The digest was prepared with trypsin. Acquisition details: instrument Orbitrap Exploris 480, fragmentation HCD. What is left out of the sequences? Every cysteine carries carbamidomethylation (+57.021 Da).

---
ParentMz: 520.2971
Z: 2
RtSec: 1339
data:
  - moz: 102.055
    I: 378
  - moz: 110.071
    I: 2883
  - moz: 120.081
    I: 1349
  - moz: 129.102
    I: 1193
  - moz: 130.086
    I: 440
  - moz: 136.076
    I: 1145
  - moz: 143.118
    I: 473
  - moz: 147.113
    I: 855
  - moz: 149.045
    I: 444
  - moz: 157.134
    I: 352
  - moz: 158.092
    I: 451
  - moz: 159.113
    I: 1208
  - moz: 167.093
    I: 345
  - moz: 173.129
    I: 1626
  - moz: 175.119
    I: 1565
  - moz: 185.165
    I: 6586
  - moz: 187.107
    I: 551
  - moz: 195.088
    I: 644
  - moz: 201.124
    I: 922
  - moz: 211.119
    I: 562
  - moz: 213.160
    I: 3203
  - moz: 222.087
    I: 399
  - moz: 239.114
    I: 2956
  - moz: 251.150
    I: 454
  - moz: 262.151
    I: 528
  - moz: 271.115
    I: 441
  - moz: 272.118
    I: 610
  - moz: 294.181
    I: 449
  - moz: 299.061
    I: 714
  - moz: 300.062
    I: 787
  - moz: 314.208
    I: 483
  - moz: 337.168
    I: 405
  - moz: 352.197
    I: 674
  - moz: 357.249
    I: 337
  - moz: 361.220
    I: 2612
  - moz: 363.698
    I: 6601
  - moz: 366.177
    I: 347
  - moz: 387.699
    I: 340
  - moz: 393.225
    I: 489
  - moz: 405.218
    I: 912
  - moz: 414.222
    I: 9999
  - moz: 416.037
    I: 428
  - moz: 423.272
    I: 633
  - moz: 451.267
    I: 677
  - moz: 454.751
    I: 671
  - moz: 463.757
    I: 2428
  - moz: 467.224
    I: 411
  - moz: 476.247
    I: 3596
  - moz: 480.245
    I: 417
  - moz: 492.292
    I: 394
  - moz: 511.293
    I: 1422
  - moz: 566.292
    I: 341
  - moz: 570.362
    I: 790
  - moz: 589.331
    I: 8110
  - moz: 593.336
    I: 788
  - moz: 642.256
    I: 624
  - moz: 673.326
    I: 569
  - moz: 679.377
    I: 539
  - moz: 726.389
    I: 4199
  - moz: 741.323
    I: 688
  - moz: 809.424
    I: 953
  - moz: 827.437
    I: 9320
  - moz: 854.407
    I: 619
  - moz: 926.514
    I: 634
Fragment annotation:
y1 175.119
y2 262.151
y3 361.220
y4 476.247
y5 589.331
y6 726.389
y6++ 363.698
y7 827.437
y7++ 414.222
y8 926.514
y8++ 463.757
b2 213.160
b3 314.208
b4 451.267
b6 679.377
y1-NH3 158.092
y7-H2O 809.424
y7-H2O++ 405.218
y8-H2O++ 454.751
a2 185.165
a4 423.272
precursor-H2O++ 511.293
internal VS-CO 159.113
internal VT-CO 173.129
internal VS 187.107
internal VT 201.124
internal TH-CO 211.119
internal TH 239.114
internal HL 251.150
internal THL 352.197
internal HLD 366.177
internal THLD 467.224
H immonium 110.071
Peptide: LVTHLDVSR
Estimated confidence: 0.99
Competing matches: none in contention
Modified residues: none
Formula: C45H78N14O14
Monoisotopic mass: 1038.5822 Da
Matched intensity: 81%
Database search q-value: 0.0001
Observed mass: 1038.580 Da